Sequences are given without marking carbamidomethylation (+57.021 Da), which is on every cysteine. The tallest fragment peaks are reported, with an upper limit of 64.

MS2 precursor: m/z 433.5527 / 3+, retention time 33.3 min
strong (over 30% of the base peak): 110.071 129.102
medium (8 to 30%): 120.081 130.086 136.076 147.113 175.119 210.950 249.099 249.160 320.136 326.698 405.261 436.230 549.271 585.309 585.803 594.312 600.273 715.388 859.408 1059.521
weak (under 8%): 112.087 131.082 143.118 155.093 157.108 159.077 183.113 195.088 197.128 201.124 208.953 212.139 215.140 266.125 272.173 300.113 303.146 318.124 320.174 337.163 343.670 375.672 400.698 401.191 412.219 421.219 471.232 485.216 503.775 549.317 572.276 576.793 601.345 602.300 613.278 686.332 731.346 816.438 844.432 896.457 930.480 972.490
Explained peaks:
imm H	110.071
imm R-NH3	112.087
imm Y	136.076
y1-H2O	157.108
y1	175.119
b2-NH3	249.099
b2	266.125
b3-NH3	320.136
b3	337.163
y5-CH4SO++	343.670
y5++	375.672
precursor-CH4SO+++	412.219
y3-CH4SO	421.219
b4	436.230
y3	485.216
b5	549.317
y4	613.278
Best hit: HQAVIHQYM(ox)R
How sure: 99%
Other possibilities: none
Molecular formula: C56H87N19O15S; Monoisotopic mass: 1297.6350 Da; Mass error: +1.0 ppm; Intensity explained: 32%; Cleavages seen: 7 of 9; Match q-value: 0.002; Observed mass: 1297.636 Da; Termini: one end was not made by the enzyme; Order not shown by the fragments: H1-Q2, Y8-M9

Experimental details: The proteins underwent trypsin digestion. Fragment spectra were generated by HCD and measured on Orbitrap Exploris 480.